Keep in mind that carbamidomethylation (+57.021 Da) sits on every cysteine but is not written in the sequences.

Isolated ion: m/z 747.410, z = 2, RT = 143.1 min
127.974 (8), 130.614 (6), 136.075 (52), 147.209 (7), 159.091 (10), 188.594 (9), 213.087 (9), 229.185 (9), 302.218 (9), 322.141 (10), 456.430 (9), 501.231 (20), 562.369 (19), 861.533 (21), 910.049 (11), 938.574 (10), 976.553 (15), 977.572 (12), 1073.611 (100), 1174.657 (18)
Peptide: VGYTPDWIFLLR(me)
Match confidence: 85%
Other candidates: n/a
Elemental formula: C74H108N16O17; Intensity explained: 72%; Bond coverage: 6 of 11; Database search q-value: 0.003
Fragment assignments: imm. Y 136.075; imm. W 159.091; internal PD 213.087; y2+ 302.218; internal GYT 322.141; y4+ 562.369; y6+ 861.533; y7+ 976.553; y8+ 1073.611; y9+ 1174.657

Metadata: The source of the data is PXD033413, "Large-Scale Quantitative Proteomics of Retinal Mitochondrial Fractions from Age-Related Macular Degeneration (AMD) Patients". The origin of the sample is Homo sapiens. Recorded for this sample: material: retinal pigment epithelium, organelle-enriched fraction; clinical group: early AMD (Minnesota Grading System stage 2). Protease used: trypsin. These spectra were measured on Orbitrap Fusion Lumos.